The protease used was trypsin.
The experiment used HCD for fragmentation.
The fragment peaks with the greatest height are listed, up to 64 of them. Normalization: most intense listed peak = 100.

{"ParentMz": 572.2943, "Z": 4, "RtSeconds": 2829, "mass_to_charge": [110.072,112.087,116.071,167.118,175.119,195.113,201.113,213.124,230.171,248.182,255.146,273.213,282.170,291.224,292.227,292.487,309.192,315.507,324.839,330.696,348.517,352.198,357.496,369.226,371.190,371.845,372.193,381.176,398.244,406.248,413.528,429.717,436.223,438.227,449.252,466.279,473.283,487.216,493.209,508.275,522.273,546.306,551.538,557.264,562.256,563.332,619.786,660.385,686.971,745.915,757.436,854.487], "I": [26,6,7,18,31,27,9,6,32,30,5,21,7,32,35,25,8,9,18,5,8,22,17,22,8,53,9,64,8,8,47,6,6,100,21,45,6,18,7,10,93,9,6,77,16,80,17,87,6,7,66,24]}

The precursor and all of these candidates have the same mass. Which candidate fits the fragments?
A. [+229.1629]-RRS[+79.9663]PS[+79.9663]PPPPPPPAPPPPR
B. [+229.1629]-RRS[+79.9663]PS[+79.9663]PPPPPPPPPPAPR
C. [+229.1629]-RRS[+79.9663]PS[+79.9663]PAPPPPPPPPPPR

Result: C, [+229.1629]-RRS[+79.9663]PS[+79.9663]PAPPPPPPPPPPR. The number of matched b and y ions is 7 for A, 3 for B and 14 for C.

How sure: 0.99
Assignments: Imm-R-NH3 (112.087); internal PP-CO (167.118); y1 (175.119); internal PP (195.113); tag ion (230.171); y2-NH3 (255.146); y5++ (282.170); y6++ (330.696); y3-NH3 (352.198); b6+++ (357.496); y3 (369.226); b7+++ (381.176); b8+++ (413.528); b5-H3PO4++ (438.227); y4-NH3 (449.252); y4 (466.279); b5++ (487.216); b7-H3PO4++ (522.273); y5-NH3 (546.306); b7-H2O++ (562.256); y5 (563.332); b8++ (619.786); y6 (660.385); y7 (757.436); y8 (854.487)